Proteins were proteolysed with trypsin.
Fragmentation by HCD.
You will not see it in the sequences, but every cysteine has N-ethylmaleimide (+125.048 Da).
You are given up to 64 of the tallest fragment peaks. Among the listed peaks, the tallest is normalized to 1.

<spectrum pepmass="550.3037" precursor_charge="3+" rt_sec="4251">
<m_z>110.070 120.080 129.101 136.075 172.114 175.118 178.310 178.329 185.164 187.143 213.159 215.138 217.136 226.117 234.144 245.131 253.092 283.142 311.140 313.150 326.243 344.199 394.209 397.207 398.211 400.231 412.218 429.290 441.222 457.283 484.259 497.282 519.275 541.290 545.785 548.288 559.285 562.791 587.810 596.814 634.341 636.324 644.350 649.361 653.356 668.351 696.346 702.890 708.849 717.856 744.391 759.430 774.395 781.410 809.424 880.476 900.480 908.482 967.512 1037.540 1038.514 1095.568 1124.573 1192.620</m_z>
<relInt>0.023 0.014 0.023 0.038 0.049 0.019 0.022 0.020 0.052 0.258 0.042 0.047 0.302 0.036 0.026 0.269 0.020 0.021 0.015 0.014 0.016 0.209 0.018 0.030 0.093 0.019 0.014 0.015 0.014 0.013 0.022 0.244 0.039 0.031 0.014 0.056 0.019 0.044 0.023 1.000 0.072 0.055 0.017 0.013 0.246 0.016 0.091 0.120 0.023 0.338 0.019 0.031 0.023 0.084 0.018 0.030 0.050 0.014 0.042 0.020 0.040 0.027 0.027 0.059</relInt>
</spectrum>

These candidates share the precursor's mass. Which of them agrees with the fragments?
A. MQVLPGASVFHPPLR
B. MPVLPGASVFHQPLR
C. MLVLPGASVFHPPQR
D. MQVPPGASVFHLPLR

Answer C: MLVLPGASVFHPPQR. Matched b and y fragment ions: 2 for A, 2 for B, 18 for C and 2 for D.

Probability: 0.99
Matched peaks:
110.070: imm. H
120.080: imm. F
175.118: y1
185.164: int(LV-CO)
213.159: int(LV)
217.136: a2
226.117: int(PQ)
245.131: b2
313.150: int(PGAS)
326.243: int(LVL)
344.199: b3
400.231: y3
412.218: int(PGASV)
429.290: a4
457.283: b4
484.259: y8++
497.282: y4
548.288: y10++
559.285: int(PGASVF)
587.810: y11-H2O++
596.814: y11++
634.341: y5
644.350: y12-H2O++
653.356: y12++
702.890: y13++
759.430: y14++
781.410: y6
880.476: y7
967.512: y8
1095.568: y10
1192.620: y11